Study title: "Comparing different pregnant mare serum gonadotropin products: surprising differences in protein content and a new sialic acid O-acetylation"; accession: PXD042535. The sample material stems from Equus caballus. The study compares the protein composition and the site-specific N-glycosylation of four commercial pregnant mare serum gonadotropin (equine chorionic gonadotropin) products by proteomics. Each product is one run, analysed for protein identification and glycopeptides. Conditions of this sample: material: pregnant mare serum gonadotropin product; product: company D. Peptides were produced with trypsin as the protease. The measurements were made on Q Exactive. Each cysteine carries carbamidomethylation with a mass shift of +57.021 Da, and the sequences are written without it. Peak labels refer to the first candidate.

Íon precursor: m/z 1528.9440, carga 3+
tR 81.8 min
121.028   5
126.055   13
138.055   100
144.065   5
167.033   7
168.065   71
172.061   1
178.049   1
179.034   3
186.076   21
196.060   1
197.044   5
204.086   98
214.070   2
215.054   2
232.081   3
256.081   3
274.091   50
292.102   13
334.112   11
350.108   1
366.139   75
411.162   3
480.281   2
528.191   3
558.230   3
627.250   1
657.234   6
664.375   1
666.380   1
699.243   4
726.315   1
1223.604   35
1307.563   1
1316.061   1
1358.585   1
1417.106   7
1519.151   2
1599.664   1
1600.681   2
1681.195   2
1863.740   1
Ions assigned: -
Best candidate: no confident match